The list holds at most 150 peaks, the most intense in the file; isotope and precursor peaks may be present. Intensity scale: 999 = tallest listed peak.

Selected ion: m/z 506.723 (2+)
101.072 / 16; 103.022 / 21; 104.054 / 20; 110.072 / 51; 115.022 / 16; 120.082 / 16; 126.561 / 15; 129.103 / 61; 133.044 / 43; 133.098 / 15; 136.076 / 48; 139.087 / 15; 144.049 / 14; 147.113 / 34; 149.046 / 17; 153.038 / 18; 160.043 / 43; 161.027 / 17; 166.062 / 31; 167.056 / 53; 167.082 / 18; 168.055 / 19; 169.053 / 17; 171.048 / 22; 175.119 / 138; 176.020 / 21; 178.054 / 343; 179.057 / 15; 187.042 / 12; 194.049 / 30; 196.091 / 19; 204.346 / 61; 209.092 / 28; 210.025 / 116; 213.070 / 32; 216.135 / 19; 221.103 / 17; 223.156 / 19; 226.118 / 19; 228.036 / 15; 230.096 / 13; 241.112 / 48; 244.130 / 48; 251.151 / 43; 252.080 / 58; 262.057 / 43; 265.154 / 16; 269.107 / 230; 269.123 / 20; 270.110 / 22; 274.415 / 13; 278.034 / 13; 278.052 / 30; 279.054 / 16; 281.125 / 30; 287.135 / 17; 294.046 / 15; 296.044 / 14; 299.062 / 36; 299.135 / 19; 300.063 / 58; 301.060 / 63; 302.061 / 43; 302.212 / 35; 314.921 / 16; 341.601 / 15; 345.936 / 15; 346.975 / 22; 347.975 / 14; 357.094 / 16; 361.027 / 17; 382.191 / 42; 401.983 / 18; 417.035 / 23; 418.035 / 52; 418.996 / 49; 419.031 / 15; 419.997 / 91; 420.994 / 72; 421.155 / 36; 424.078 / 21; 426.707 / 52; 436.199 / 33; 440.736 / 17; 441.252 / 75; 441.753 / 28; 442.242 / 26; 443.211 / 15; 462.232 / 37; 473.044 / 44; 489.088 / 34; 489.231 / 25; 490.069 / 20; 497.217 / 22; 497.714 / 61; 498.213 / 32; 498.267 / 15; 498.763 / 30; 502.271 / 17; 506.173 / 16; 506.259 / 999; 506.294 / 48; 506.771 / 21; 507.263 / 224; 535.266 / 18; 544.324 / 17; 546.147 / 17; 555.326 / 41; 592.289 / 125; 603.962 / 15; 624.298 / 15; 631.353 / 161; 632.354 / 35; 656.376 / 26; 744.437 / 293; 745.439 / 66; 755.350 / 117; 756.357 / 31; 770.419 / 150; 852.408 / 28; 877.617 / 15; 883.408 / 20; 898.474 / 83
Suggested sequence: C(cam)PYGVTC(cam)R
Match confidence: 99%
Modified residues: carbamidomethylation on C1 and carbamidomethylation on C7
Elemental formula: C41H65N13O13S2
Calculated monoisotopic mass: 1011.4266 Da
Matched intensity: 13%
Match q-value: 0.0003
Protein match: tRNA-dihydrouridine(47) synthase [NAD(P)(+)]-like (DUS3L, Q96G46)
Location: 171-178
Observed mass: 1011.431 Da
Interpreted peaks: 175.119 -> y1+, 592.289 -> y5+, 755.350 -> y6+, 497.714 -> prec-H2O++, 426.707 -> y7++, 136.076 -> immonium Y, 133.044 -> a1+, 421.155 -> b3+, 436.199 -> y3+, 498.213 -> prec-H2O++ M+1, 756.357 -> y6+ M+1, 852.408 -> y7+, 535.266 -> y4+, 230.096 -> a2+

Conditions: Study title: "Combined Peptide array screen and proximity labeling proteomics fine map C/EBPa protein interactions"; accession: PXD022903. The sample is from Homo sapiens. Recorded for this sample: strain: NB4; material: cells; extract: neutravidin pulldown of biotinylated proteins; method: BioID, label-free DDA, Q Exactive HF-X. Enzyme: trypsin. Fragmentation method: HCD.